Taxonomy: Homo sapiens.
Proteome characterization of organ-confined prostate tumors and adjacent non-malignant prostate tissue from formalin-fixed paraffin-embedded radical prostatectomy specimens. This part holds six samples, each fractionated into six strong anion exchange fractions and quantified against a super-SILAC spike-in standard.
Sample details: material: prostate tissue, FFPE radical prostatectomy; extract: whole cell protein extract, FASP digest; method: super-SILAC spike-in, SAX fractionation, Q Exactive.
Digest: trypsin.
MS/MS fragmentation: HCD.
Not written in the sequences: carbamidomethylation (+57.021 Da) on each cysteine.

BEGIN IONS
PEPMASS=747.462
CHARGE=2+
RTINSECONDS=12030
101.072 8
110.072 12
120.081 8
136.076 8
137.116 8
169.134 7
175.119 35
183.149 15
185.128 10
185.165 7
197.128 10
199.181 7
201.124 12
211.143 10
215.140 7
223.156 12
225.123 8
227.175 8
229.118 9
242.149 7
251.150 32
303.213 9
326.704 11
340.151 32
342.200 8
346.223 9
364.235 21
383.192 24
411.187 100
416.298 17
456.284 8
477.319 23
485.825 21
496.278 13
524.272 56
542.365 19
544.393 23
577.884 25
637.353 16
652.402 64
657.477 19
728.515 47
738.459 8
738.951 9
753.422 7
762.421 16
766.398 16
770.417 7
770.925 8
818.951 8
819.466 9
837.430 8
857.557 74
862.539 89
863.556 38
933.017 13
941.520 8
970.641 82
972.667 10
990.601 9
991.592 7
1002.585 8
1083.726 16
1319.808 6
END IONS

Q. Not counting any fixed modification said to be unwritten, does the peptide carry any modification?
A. Yes, specifically cyclisation to pyroglutamate on the N-terminus.

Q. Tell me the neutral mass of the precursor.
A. 1492.909 Da, calculated as (m/z − 1.00728) × 2.

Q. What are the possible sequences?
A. [Gln->pyro-Glu]-QLDALLEALKLKR (99%)

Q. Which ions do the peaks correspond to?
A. b4 = 411.187, y8 = 970.641, y7 = 857.557, b5 = 524.272, y6 = 728.515, y1 = 175.119, b3 = 340.151, y10^2 = 577.884, a4 = 383.192, y4 = 544.393, y8^2 = 485.825, y5 = 657.477, y9^2 = 542.365, y3 = 416.298, b7 = 766.398, b6 = 637.353, y9 = 1083.726, a5 = 496.278, int(LD-CO) = 201.124, int(AL) = 185.128, a2 = 197.128, y2 = 303.213, int(LD) = 229.118, b2 = 225.123, b8 = 837.430, int(LL) = 227.175, Q immonium = 101.072, int(LL-CO) = 199.181

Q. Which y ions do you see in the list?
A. y1, y2, y3, y4, y5, y6, y7, y8, y9 and y10.

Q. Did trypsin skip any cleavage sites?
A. 2, C-terminal to K10 and K12.

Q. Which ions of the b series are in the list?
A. b2, b3, b4, b5, b6, b7 and b8.

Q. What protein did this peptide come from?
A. Laminin subunit beta-2 (LAMB2, P55268), residues 1662 to 1674.